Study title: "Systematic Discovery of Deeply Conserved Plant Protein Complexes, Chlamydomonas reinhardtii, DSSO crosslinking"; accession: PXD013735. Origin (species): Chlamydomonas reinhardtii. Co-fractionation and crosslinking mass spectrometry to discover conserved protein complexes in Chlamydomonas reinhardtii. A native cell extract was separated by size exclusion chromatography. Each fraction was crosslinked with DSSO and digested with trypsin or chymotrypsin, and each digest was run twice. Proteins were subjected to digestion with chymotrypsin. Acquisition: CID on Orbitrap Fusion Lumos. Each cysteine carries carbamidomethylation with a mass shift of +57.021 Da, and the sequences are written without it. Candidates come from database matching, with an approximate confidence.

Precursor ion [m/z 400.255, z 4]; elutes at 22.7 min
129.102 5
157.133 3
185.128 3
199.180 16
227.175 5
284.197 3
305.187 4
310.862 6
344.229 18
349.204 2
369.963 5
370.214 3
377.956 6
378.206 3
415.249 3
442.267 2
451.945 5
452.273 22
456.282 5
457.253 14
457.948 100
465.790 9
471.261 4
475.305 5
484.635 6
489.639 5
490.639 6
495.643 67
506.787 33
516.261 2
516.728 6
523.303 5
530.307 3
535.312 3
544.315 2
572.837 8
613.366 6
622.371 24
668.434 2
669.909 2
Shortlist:
  IIKVVDKDGIRTIK [0.99]
PTMs: none | Formula: C72H132N20O20 | Intensity explained: 68% | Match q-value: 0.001 | Organism: Chlamydomonas reinhardtii | Peptide ends: one end was not made by the enzyme | Order not fixed by the main ion series: K7-D8, G9-T12
Peak identities:
  457.948 y12(3+)
  495.643 y13(3+)
  622.371 y11(2+)
  344.229 y6(2+)
  199.180 a2
  465.790 y8(2+)
  572.837 y10(2+)
  484.635 b13(3+)
  310.862 y8(3+)
  613.366 y11-H2O(2+)
  227.175 b2
  523.303 y9(2+)
  456.282 b8(2+)
  129.102 y1-H2O
  415.249 y11(3+)
  669.909 b12(2+)
  349.204 y9(3+)
  668.434 b6
  442.267 internal KVVD